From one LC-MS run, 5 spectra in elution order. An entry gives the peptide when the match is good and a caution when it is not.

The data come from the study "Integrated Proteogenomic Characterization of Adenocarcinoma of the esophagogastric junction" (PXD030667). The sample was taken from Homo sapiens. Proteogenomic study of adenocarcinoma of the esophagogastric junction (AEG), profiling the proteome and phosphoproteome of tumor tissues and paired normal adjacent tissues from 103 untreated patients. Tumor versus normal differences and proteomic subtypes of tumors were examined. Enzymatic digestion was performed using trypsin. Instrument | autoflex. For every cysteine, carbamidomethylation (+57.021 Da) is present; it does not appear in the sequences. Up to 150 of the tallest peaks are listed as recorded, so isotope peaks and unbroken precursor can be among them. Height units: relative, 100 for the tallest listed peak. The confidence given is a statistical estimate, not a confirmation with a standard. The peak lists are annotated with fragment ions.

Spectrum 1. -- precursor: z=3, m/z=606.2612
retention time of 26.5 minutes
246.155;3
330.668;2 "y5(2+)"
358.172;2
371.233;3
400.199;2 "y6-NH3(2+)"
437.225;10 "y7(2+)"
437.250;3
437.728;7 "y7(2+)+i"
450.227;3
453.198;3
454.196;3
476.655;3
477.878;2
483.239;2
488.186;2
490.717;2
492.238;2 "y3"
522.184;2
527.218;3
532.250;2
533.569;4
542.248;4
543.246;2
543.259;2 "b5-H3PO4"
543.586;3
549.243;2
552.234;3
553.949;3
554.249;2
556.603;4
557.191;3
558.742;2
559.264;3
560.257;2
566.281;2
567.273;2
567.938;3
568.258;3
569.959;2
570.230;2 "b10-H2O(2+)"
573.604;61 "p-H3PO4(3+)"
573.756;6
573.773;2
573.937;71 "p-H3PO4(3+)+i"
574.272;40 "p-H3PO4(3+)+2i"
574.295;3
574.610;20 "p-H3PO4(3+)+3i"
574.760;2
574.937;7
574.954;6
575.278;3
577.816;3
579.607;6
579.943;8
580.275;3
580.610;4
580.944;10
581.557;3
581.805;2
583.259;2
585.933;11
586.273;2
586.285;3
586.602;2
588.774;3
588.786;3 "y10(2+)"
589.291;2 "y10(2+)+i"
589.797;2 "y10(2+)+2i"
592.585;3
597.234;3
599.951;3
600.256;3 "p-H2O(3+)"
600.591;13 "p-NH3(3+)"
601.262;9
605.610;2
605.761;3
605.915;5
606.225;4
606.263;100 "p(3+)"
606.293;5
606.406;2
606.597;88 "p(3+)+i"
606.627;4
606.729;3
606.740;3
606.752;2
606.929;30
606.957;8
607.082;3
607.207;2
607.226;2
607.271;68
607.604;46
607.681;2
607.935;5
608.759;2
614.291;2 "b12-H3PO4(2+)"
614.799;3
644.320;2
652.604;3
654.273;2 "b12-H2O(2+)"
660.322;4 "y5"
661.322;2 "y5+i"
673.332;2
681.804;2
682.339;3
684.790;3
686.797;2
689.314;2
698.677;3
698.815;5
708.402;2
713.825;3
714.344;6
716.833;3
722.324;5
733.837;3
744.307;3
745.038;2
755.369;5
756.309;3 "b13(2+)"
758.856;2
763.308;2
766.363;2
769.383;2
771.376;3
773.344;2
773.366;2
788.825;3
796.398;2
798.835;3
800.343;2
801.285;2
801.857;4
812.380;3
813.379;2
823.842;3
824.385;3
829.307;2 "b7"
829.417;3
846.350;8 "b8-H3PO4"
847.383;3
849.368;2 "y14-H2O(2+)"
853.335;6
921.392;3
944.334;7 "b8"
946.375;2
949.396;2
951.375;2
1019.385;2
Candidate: TRTDS[+79.9663]TSDGRPAWMR (40%); TRT[+79.9663]DSTSDGRPAWMR (25%); T[+79.9663]RTDSTSDGRPAWMR (20%); something else (15%)
The site of the modification is ambiguous.

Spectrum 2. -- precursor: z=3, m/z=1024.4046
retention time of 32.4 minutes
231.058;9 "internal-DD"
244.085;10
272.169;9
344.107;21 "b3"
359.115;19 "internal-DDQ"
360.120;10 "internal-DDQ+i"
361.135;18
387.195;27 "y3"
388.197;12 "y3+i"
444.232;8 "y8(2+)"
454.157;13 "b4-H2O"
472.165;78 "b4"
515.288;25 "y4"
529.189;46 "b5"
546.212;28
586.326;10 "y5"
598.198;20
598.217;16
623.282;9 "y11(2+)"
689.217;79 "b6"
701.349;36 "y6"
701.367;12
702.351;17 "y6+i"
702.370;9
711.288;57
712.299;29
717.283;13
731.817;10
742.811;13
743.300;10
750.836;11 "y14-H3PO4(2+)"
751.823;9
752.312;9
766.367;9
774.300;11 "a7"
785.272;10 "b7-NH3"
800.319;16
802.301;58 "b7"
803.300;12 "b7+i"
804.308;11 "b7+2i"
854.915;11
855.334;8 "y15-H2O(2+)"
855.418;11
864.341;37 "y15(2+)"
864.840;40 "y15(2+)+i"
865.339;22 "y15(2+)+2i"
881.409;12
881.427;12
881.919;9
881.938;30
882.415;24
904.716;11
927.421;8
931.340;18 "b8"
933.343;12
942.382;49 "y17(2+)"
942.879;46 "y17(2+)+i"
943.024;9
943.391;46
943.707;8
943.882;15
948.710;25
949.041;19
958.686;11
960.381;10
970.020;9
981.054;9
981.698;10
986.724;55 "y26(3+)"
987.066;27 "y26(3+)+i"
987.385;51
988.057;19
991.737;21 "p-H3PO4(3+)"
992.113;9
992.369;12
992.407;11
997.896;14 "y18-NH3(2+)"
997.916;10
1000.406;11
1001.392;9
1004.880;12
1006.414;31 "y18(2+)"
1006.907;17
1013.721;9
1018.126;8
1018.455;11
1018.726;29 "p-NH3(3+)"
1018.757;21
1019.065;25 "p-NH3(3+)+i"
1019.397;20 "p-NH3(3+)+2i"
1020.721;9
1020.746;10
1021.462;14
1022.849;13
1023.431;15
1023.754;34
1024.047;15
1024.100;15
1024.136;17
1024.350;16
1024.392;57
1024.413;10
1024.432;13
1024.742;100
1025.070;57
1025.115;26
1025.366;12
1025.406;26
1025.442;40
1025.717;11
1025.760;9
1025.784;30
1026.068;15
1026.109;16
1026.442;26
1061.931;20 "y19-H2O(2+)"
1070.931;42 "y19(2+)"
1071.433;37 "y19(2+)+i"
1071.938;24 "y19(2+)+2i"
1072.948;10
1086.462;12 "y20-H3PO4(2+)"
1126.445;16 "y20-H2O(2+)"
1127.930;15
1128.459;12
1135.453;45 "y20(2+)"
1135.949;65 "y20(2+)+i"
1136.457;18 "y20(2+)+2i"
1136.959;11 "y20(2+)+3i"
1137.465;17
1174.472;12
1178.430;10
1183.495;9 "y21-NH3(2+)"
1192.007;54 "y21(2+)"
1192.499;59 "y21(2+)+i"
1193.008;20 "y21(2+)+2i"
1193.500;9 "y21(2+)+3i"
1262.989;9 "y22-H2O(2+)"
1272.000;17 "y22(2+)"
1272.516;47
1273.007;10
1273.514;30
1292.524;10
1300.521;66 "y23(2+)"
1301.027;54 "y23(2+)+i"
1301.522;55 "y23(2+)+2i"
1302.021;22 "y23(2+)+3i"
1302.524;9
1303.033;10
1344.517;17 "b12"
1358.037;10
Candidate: [+42.0106]-ADDQGCIEEQGVEDS[+79.9663]ANEDSVDAKPDR (85%); [+42.0106]-ADDQGCIEEQGVEDSANEDS[+79.9663]VDAKPDR (10%)
The site of the modification is ambiguous.
Monoisotopic mass: 3070.1983 Da
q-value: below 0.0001
Stretches of unproven order: G11-V12, E13-A16, N17-D19, S20-V21, P25-R27

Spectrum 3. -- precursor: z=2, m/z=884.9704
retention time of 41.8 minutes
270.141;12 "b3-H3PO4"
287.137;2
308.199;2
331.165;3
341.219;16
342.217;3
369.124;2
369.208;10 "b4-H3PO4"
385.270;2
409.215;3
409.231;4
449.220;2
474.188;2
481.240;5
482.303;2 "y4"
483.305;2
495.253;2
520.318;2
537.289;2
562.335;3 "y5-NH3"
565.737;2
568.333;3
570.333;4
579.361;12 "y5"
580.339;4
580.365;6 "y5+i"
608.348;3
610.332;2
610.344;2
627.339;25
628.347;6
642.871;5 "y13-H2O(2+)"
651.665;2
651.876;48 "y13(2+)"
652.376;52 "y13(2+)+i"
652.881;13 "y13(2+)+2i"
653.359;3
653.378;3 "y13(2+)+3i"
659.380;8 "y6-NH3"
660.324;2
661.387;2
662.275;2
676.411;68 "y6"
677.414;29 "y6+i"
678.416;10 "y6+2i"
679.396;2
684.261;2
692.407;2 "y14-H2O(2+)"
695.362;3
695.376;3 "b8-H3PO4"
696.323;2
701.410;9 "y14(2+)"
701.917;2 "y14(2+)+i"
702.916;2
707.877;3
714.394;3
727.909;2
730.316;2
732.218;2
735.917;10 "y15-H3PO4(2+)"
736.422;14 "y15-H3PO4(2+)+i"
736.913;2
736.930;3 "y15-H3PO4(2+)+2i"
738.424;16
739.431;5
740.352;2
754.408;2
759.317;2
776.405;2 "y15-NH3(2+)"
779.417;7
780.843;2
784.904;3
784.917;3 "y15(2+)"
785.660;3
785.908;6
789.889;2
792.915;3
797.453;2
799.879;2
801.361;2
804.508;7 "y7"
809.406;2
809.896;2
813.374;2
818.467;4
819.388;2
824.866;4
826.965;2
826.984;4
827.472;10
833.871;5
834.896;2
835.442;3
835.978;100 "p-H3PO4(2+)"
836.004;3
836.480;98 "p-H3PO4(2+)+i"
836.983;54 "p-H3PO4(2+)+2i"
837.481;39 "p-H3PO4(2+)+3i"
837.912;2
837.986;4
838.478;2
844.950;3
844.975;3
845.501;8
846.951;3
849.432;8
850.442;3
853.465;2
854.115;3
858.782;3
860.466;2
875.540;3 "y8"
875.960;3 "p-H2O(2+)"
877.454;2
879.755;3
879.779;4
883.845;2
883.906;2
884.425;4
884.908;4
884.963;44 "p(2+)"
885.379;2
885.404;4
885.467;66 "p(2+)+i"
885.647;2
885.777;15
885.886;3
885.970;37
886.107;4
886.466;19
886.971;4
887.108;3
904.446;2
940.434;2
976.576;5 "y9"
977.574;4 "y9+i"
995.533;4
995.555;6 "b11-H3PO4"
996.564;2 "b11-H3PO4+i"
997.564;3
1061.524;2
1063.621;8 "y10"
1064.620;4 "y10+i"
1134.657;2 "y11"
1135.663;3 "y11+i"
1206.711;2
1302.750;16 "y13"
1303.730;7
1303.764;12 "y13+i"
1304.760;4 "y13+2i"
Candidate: SLS[+79.9663]VPAASTAKPPPLPR (90%); S[+79.9663]LSVPAASTAKPPPLPR (5%)
The site of the modification is ambiguous.
Monoisotopic mass: 1767.9284 Da
Stretches of unproven order: S1-L2, P5-A6, P14-R17

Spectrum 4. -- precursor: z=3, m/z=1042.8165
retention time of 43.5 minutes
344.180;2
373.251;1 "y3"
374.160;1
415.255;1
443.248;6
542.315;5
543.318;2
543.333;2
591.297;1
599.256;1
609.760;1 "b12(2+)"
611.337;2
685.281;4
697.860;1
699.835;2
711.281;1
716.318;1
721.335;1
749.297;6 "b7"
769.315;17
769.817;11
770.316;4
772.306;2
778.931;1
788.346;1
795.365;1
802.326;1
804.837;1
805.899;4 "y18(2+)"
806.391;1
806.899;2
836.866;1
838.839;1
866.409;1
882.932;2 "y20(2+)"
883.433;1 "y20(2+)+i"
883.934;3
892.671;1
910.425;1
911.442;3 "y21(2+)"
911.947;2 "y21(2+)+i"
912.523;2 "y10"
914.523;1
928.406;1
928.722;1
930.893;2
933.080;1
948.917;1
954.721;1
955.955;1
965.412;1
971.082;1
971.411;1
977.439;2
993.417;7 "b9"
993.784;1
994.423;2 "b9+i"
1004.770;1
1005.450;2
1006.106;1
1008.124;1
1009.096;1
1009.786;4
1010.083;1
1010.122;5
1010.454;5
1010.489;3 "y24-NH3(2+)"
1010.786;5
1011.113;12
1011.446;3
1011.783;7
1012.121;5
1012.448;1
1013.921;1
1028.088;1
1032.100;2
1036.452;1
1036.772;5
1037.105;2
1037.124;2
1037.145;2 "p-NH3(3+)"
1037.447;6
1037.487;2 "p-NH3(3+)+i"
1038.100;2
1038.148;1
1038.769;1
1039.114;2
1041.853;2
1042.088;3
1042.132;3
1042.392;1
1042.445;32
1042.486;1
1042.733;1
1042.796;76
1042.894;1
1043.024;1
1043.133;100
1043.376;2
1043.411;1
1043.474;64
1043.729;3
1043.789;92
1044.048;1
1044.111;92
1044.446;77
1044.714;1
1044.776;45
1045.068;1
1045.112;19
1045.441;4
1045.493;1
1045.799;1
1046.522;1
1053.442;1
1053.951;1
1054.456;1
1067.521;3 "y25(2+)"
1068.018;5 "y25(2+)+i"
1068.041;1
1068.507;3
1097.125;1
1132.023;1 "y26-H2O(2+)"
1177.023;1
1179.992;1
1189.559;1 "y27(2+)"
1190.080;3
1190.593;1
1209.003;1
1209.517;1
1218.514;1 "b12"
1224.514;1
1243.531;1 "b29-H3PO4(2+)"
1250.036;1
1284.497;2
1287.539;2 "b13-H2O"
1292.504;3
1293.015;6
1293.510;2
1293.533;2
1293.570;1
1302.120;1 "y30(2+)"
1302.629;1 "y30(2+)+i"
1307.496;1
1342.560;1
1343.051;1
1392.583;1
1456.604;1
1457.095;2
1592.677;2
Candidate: RAES[+79.9663]PGAPFPGASGPGPGPGAGM[+15.9949]DGPGASAVVVR (90%)
Monoisotopic mass: 3125.4390 Da
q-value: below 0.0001
Stretches of unproven order: R1-S4, P5-A7, P8-F9, P10-A12, P15-G16, P17-D24, G25-V31, V32-R34

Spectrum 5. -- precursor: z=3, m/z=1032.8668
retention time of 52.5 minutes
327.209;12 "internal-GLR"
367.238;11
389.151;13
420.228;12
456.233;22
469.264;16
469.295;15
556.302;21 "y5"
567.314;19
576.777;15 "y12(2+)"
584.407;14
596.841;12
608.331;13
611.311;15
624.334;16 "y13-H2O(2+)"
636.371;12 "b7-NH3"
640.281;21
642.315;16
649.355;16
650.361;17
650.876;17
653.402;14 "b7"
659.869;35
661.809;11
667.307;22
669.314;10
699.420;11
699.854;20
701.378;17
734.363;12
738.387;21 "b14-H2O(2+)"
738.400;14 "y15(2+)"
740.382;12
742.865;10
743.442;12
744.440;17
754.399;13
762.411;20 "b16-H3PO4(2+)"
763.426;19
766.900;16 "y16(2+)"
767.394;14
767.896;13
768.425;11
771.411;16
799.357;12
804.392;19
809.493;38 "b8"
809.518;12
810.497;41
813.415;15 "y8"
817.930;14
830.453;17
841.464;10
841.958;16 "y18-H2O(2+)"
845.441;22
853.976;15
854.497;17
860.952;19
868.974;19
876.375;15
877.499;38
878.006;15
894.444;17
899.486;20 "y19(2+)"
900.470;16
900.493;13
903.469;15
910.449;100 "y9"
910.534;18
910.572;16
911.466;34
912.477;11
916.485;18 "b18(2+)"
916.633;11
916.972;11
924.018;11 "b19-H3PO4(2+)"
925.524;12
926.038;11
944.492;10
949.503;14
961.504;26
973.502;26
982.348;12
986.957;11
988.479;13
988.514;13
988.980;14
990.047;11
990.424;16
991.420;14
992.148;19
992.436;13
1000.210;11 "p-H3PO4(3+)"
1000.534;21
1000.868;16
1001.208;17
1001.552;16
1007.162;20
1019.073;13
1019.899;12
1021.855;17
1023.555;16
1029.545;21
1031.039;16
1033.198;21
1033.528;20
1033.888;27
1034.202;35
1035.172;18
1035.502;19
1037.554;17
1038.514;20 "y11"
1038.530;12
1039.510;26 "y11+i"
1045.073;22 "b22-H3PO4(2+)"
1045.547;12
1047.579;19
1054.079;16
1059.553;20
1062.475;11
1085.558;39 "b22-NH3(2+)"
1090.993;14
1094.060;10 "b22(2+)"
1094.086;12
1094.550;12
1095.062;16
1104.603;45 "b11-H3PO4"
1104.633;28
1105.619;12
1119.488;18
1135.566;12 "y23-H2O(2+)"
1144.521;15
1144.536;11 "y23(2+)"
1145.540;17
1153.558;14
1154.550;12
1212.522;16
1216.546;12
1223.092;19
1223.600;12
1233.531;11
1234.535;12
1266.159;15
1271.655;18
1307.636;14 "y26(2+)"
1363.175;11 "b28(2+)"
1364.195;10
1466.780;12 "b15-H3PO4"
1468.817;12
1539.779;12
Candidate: GLLAQGLRPES[+79.9663]PPPAGPLLNGAPAGESPQPK (90%)
Monoisotopic mass: 3095.5805 Da
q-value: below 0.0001
Stretches of unproven order: G1-Q5, G6-L7, P9-P12, P13-A15, P17-L18, G21-A22, A24-E26, S27-P28, Q29-K31